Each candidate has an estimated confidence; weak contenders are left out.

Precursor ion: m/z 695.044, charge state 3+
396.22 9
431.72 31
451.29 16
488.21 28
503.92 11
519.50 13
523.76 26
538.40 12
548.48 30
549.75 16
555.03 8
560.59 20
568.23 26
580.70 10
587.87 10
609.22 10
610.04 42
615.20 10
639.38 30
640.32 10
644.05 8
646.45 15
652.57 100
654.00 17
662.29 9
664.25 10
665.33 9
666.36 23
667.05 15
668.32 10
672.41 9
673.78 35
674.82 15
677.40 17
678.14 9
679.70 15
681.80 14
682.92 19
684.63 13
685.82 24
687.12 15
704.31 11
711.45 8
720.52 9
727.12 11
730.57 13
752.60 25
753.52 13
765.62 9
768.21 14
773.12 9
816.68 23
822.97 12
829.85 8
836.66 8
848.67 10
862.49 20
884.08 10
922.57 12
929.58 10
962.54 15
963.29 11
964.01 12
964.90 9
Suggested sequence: (+304.21)-VDSANALAN(+0.98)GLIAGGHAAR
Probability: 0.90
Mods: a TMTpro tag on the N-terminus and deamidation on N9
Calculated monoisotopic mass: 2082.1143 Da
Explained intensity: 22%
Cleavages seen: 9 of 18
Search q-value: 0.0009
Neutral mass: 2082.110 Da
Stretches of unproven order: V1-A4, N5-A6, L7-A8, G14-H16, A17-R19
Assignments: 431.72 y14^3 or b6^2, 519.50 y11^2, 568.23 y6, 610.04 b10^2, 639.38 y7, 640.32 y7 iso1, 666.36 b11^2, 677.40 b4, 862.49 b6, 884.08 b16^2, 922.57 y10

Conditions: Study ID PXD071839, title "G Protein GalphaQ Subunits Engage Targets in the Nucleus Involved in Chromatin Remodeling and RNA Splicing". Sample species: Homo sapiens. Conditions of this sample: strain: HEK293A; material: cells; extract: streptavidin pulldown of biotinylated proteins; multiplexed conditions: Galphaq(Q209L)-TurboID, Galphaq(wild type)-TurboID, TurboID-CaaX control. Digestion enzyme: trypsin. Recorded with CID fragmentation (instrument: Orbitrap Fusion). Fragment m/z values are accurate only to about 0.5.